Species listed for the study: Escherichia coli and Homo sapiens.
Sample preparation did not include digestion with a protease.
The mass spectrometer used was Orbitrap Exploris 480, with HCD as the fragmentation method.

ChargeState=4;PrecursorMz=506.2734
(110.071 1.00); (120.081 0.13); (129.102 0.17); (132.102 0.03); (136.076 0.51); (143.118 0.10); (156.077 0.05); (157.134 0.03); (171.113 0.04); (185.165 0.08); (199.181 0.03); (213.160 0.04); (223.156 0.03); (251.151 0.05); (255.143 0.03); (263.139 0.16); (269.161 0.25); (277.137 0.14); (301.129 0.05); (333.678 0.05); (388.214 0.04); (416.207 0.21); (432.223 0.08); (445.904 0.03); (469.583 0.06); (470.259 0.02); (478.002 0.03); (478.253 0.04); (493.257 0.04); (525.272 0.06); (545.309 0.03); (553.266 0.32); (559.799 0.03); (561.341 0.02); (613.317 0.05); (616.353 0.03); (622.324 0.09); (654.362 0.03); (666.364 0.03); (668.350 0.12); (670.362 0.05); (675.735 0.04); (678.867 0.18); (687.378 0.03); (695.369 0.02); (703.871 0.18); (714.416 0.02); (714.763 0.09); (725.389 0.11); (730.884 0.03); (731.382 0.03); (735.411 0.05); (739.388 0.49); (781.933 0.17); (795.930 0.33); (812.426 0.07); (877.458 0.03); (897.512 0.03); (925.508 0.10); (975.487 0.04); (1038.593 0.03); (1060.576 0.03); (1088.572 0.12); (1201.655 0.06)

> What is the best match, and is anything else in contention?
RMQHLIAREAEAAIYHL (confidence 99%)

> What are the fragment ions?
y1 132.102
y2 269.161
y3 432.223
y4 545.309
y6 687.378
y11^2 622.324
y12^2 678.867
y13^2 735.411
b3 416.207
b4 553.266
b4^2 277.137
b5^2 333.678
b11^2 668.350
b11^3 445.904
b12^2 703.871
b12^3 469.583
b13^2 739.388
b13^3 493.257
b14^2 795.930
b15^2 877.458
y2-18 251.151
y11-18^2 613.317
y12-17^2 670.362
b9-17^2 559.799
a3 388.214
a4 525.272
internal YH 301.129
imm H 110.071
imm Y 136.076

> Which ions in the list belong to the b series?
b3, b4, b5, b11, b12, b13, b14 and b15.

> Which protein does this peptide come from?
Pyruvate kinase PKM (PKM, P14618, Homo sapiens), residues 376 to 392.